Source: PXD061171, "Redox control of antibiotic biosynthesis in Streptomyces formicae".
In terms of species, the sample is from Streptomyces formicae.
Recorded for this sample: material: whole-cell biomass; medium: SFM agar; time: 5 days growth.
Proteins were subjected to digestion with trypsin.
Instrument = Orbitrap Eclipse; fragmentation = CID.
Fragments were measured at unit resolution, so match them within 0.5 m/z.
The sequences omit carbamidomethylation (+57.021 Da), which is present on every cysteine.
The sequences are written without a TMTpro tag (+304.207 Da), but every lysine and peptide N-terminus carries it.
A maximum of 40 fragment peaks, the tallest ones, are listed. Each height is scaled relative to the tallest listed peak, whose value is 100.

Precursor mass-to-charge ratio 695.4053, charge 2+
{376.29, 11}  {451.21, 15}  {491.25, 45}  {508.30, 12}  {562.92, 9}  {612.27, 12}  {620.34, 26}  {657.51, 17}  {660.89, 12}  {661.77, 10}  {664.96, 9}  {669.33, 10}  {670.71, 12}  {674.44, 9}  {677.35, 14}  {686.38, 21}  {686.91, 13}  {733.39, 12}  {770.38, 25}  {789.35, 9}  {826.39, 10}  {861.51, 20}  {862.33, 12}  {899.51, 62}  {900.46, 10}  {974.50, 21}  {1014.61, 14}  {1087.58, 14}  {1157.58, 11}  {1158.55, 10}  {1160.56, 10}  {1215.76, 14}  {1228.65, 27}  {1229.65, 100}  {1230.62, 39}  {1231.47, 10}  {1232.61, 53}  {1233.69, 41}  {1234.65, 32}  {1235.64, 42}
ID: ADELGALLQR
Estimated confidence: 99%
Lower-ranked matches: none
Precursor error: +0.9 ppm
Matched intensity: 38%
Bond coverage: 8 of 9
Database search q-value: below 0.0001
Peaks accounted for: b1 = 376.29, b2 = 491.25, b3 = 620.34, y6 = 657.51, precursor-H2O²⁺ = 686.38, b4 = 733.39, y7 = 770.38, b6 = 861.51, b6 M+1 = 862.33, y8 = 899.51, y8 M+1 = 900.46, b7 = 974.50, y9 = 1014.61, b8 = 1087.58, b9 = 1215.76